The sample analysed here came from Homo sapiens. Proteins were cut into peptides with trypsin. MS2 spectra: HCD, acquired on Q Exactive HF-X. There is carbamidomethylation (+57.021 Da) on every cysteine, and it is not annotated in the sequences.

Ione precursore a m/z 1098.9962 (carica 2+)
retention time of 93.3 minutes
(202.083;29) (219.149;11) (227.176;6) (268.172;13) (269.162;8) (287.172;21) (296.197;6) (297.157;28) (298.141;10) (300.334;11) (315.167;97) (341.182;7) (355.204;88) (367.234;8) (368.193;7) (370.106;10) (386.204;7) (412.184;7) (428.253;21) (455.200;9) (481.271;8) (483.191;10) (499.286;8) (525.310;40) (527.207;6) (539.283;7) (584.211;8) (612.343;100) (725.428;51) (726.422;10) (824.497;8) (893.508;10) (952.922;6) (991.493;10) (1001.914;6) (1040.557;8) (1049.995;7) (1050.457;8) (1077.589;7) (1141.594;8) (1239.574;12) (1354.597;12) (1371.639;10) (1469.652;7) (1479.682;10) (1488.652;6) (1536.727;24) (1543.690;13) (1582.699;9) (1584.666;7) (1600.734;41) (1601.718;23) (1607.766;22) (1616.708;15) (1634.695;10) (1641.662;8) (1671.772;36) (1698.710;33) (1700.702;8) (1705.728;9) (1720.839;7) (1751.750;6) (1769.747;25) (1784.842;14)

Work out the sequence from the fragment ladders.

With m/z 1098.9962 and charge 2+, the precursor has a neutral mass of 2195.978 Da.

We read the y series from the C-terminus, starting from water plus a proton (19.018):
y(n) 268.172: +249.154 = an unassigned stretch
y(n) 355.204: +87.032 = S
y(n) 525.310: +170.106 = a gap that fits A + V, or G + L/I (order open)
y(n) 612.343: +87.033 = S
y(n) 725.428: +113.085 = L/I
y(n) 824.497: +99.069 = V
y(n) 991.493: +166.996 = S(+79.97)
y(n) 1239.574: +248.081 = a gap that fits M(+15.99) + T (order open)
y(n) 1354.597: +115.023 = D
y(n) 1584.666: +230.069 = maybe D + D
y(n) 1698.710: +114.044 = maybe N, or G + G
y(n) 1769.747: +71.037 = A
End of the y ladder to MH+: 427.24 = an unassigned stretch

Take a proton (1.007) as the start and read the b series from the N-terminus:
b2 202.083: +201.076 = a gap that fits N + S (order open)
b3 315.167: +113.084 = L/I
b4 428.253: +113.086 = L/I
b5 499.286: +71.033 = A

That gives [gap 201.076]LLA[gap 114.044][gap 230.069]D[gap 248.081]S(ph)VLS[gap 170.106]S[gap 249.154]; these steps do not settle the rest. Leu and Ile weigh the same, so both are written L.

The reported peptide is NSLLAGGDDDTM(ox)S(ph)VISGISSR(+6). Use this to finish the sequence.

- NS: calculated 201.075, observed 201.076
- GG: calculated 114.043, observed 114.044
- DD: calculated 230.054, observed 230.069
- TM(ox): calculated 248.083, observed 248.081
- GI: calculated 170.106, observed 170.106
- SR(+6): calculated 249.153, observed 249.154
Total: 2195.971 Da calculated, 2195.978 Da from the precursor.

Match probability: 99%
Ion assignments:
268.172 → y2
355.204 → y3
525.310 → y5
612.343 → y6
725.428 → y7
824.497 → y8
991.493 → y9
1239.574 → y11
1354.597 → y12
1469.652 → y13
1584.666 → y14
1641.662 → y15
1698.710 → y16
1769.747 → y17
202.083 → b2
315.167 → b3
428.253 → b4
499.286 → b5
893.508 → y9-H3PO4
1040.557 → y10-H3PO4
1141.594 → y11-H3PO4
1371.639 → y13-H3PO4
1543.690 → y15-H3PO4
1600.734 → y16-H3PO4
1634.695 → y16-CH4SO
1671.772 → y17-H3PO4
1751.750 → y17-H2O
1784.842 → y18-H3PO4
297.157 → b3-H2O
298.141 → b3-NH3
481.271 → b5-H2O
539.283 → b6-NH3
287.172 → a3
1049.995 → prec-H3PO4++
227.176 → int. LL